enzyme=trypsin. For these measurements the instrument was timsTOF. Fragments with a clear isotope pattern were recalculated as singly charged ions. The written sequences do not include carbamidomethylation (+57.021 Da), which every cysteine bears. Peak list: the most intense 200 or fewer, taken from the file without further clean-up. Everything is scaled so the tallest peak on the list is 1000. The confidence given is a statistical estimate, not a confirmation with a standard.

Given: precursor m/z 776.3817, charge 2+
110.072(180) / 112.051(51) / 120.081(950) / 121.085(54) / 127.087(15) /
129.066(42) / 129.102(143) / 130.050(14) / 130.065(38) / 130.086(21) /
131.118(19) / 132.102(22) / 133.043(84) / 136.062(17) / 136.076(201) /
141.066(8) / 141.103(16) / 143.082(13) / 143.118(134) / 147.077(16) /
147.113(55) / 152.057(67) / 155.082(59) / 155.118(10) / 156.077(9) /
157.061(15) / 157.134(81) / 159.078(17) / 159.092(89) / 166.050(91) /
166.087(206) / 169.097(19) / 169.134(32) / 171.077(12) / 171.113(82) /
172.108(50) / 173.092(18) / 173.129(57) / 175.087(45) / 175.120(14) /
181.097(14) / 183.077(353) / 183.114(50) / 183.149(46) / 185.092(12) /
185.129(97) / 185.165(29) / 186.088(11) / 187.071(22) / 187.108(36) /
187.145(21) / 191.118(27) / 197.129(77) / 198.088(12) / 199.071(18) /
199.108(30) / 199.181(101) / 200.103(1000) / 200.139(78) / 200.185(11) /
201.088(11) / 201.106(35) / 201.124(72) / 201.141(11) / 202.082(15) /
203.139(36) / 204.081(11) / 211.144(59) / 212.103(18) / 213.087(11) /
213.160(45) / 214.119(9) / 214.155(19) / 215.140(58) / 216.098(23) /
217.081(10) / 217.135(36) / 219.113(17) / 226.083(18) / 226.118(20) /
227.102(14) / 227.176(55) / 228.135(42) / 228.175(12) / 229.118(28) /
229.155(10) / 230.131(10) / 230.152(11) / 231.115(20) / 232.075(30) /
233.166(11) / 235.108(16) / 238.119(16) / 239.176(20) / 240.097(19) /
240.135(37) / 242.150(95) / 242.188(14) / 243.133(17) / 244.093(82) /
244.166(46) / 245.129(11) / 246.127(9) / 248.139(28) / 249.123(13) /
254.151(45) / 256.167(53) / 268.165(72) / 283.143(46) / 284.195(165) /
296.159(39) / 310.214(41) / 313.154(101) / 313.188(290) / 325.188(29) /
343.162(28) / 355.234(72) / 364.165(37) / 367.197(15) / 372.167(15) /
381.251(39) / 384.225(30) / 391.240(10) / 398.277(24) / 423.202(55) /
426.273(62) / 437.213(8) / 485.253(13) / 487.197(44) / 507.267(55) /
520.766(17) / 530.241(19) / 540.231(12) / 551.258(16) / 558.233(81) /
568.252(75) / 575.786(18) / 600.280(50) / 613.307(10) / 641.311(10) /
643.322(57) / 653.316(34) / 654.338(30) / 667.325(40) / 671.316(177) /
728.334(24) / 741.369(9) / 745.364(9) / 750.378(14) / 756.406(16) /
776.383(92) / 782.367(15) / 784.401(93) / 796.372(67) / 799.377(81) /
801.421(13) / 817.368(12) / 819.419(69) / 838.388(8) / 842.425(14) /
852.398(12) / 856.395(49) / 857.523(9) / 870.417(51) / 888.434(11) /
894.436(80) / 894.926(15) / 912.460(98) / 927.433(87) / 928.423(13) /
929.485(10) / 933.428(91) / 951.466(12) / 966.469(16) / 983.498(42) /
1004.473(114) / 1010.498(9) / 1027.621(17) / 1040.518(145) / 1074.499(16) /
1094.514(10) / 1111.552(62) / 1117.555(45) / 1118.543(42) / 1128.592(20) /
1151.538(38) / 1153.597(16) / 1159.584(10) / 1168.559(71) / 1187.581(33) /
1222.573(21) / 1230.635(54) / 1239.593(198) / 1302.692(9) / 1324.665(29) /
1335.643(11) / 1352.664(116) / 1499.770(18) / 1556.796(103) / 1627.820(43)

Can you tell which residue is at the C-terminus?
F = phenylalanine.

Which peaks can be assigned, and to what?
H immonium: 110.072
F immonium: 120.081
F immonium 13C: 121.085
int. LA-28: 157.134
int. AD-28: 159.078
y1: 166.087
a2: 172.108
b2-17: 183.077
int. LA: 185.129
int. AD: 187.071
b2: 200.103
int. QL-28: 214.155
int. SF: 235.108
int. QL: 242.150
b3-17: 296.159
y2: 313.154
b3: 313.188
b4-17: 367.197
int. SFH: 372.167
b4: 384.225
y3-18: 423.202
int. SFHL: 485.253
int. DSFH: 487.197
int. HLQQ: 507.267
y4-18: 551.258
p^2: 776.383
y6: 819.419
b8-18: 852.398
b8: 870.417
b9: 983.498
b10: 1111.552
y9: 1168.559
b11-17: 1222.573
y11-17: 1335.643
y11: 1352.664

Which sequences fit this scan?
AQLADSFHLQQFF - 99%

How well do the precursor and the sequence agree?
Theoretical m/z 776.3832; mass error -1.9 ppm.

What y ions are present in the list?
y1, y2, y6, y9 and y11.

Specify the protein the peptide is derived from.
Spectrin alpha chain, non-erythrocytic 1 (Sptan1, P16546), residues 567 to 579.

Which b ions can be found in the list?
b2, b3, b4, b8, b9 and b10.